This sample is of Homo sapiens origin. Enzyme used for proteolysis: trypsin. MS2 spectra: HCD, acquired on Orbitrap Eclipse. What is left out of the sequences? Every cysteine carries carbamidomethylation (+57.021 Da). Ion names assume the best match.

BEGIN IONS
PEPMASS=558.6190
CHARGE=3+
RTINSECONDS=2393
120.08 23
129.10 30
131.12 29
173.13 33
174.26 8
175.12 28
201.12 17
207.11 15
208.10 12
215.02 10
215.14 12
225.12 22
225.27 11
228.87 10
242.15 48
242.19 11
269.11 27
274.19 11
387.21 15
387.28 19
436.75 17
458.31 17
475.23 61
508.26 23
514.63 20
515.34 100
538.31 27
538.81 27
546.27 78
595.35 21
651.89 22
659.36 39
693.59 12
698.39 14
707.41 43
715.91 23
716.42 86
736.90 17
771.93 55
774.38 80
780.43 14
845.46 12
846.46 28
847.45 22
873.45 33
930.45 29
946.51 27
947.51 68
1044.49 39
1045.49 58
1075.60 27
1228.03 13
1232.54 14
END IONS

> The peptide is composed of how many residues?
Residues: 15.

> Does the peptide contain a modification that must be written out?
No, nothing to report.

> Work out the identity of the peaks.
ion	m/z
y(1) +R	175.12
y(4) +GNE	475.23
y(5) +A	546.27
y(6) +L	659.36
y(7) +D	774.38
y(8) +V	873.45
b(2) +MH	269.11
b(9)++	508.26
int. LAG	242.15
immonium F	120.08

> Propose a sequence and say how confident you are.
1. MHGKFSLVDLAGNER, confident

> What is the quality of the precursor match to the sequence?
The computed m/z is 558.6191; the error is therefore -0.2 ppm.